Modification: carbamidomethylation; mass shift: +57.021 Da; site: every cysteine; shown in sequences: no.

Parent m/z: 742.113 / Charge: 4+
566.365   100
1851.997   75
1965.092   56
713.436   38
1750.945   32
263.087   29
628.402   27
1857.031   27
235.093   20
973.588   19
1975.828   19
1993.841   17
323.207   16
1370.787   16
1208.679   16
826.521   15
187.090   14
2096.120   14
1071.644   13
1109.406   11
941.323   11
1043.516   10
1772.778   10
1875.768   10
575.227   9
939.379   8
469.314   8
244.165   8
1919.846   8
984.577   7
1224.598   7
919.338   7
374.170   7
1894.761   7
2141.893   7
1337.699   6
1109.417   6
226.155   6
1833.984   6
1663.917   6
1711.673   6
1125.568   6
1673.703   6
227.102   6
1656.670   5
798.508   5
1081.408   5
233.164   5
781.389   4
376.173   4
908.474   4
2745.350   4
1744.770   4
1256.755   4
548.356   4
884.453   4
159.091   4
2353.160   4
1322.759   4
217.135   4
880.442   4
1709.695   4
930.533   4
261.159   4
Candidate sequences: not identified

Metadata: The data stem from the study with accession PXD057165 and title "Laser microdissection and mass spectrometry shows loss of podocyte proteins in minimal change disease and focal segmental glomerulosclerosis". The material is from Homo sapiens. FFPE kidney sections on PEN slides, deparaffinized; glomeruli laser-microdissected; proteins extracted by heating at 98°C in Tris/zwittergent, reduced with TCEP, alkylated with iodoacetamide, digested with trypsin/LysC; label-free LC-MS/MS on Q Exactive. Recorded for this sample: material: kidney glomeruli (laser-microdissected, FFPE biopsy); clinical group: membranous nephropathy. For digestion, trypsin was used. Run on Q Exactive.